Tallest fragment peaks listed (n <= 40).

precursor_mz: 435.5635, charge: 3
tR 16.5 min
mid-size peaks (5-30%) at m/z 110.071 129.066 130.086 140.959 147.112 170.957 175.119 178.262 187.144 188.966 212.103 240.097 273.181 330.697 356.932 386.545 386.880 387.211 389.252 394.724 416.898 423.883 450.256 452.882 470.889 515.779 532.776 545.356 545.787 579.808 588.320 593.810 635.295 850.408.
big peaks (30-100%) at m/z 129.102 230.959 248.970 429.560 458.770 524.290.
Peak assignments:
| m/z | ion |
|---|---|
| 524.290 | y8^2 |
| 429.560 | p-H2O^3 |
| 458.770 | y7^2 |
| 394.724 | y6^2 |
| 240.097 | b2-H2O |
| 273.181 | y4^2 |
| 579.808 | y9-NH3^2 |
| 588.320 | y9^2 |
| 175.119 | y1 |
| 515.779 | y8-NH3^2 |
| 450.256 | y7-NH3^2 |
| 545.356 | y4 |
| 389.252 | y3 |
| 330.697 | y5^2 |
Ranked matches:
#1 EQMKQDRITR, very strong
Molecular formula: C52H93N19O18S
Monoisotopic mass: 1303.6667 Da
Mass error: +1.5 ppm
Matched intensity: 39%
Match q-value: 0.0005

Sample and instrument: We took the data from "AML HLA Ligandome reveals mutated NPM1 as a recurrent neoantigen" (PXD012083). Organism: Homo sapiens. The study profiles HLA class I and class II (HLA-DR) ligandomes of primary acute myeloid leukemia tumor samples and two AML cell lines to look for endogenous neoantigens from recurrent shared mutations such as NPM1. Thirteen patient PBMC samples were each measured three times with complementary acquisition methods on an Orbitrap Elite, and the cell lines were measured on a Fusion Lumos. Sample details: clinical group: acute myeloid leukemia; extract: HLA-bound peptides (immunoprecipitation). Protease: none. Peptides were fragmented with HCD.